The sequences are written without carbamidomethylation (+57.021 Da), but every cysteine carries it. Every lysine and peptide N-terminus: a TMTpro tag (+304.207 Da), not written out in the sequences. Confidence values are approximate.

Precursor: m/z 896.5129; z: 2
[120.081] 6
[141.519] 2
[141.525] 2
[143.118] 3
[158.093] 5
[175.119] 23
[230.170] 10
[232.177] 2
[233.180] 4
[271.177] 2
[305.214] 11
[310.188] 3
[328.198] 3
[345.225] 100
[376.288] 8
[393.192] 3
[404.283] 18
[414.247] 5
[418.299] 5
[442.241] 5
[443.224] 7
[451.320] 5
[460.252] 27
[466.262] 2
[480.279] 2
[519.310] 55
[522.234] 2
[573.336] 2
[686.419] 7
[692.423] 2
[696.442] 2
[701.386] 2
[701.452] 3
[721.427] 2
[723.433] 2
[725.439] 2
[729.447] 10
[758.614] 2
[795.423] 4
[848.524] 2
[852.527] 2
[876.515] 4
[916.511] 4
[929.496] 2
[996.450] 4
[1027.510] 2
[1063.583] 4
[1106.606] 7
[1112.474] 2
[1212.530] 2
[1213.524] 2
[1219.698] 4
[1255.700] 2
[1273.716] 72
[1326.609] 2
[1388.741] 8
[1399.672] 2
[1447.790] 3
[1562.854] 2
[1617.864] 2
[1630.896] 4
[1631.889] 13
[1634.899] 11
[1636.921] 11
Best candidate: VDPLFTELLN(deam)GIR
P(correct): 0.99
Lower-ranked matches: nothing close
PTMs: deamidation on N10; Elemental formula: C76[13C]7H135N17[15N]2O24; Protein's organism: Homo sapiens; Order not fixed by the main ion series: P3-L4, T6-E7, G11-I12
Peaks accounted for:
175.12 y1+ +R
345.23 y3+ +GI
460.25 y4+ +N(deam)
573.34 y5+ +L
686.42 y6+ +L
916.51 y8+ +TE
1063.58 y9+ +F
1273.72 y11+ +PL
1388.74 y12+ +D
404.28 b1+ +V
519.31 b2+ +D
729.45 b4+ +PL
876.52 b5+ +F
1106.61 b7+ +TE
1219.70 b8+ +L
1447.79 b10+ +LN(deam)
158.09 y1-NH3+
271.18 y2-NH3+
328.20 y3-NH3+
442.24 y4-H2O+
443.22 y4-NH3+
1255.70 y11-H2O+
376.29 a1+
701.45 a4+
848.52 a5+
701.39 PLFTEL internal
120.08 imm. F
305.21 cleaved tag

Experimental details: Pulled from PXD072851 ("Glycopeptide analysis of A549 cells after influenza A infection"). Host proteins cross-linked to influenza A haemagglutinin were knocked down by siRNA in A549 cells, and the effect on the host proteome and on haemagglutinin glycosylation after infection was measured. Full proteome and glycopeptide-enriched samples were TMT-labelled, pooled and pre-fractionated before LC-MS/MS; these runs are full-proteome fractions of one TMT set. Recorded for this sample: organism: Homo sapiens; influenza A virus; strain: A549; material: cells; fraction: F14. The protease used was trypsin. The method of fragmentation was HCD.